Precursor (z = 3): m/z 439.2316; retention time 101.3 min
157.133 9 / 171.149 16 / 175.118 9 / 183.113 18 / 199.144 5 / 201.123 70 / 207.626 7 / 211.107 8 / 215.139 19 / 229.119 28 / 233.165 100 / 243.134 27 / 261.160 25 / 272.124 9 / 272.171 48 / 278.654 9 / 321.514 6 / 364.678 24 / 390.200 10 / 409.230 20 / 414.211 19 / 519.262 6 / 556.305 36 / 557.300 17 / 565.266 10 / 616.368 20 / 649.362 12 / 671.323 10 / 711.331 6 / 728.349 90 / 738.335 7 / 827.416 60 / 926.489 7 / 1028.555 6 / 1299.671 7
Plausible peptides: {"FLEVVGDFHPR": 0.99}
PTMs: none; Calculated mass: 1314.6721 Da; Precursor mass error: +0.7 ppm; Intensity explained: 85%; Bond coverage: 9 of 10; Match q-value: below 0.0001; Protein: NADPH-dependent 7-cyano-7-deazaguanine reductase (queF, O67073); Protein positions: 103-113
Peaks accounted for: 171.149 -> int(VV-CO), 175.118 -> y1+, 199.144 -> int(VV), 201.123 -> int(EV-CO), 211.107 -> int(EV-H2O), 215.139 -> int(LE-CO), 229.119 -> int(EV), 233.165 -> a2+, 243.134 -> int(LE), 261.160 -> b2+, 272.124 -> int(VGD), 272.171 -> y2+, 278.654 -> y4++, 364.678 -> y6++, 390.200 -> b3+, 409.230 -> y3+, 414.211 -> y7++, 519.262 -> y9-H2O++, 556.305 -> y4+, 671.323 -> y5+, 711.331 -> y6-NH3+, 728.349 -> y6+, 827.416 -> y7+, 926.489 -> y8+

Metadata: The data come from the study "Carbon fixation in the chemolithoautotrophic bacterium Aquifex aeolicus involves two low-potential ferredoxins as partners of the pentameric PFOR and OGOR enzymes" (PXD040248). The sample under study is from Aquifex aeolicus. Conditions of this sample: strain: VF5; material: cells; medium: SME mineral medium with H2/CO2 and thiosulfate; time: late exponential phase; extract: soluble fraction. Protein cleavage by trypsin. How were the spectra acquired? On Q Exactive, using HCD.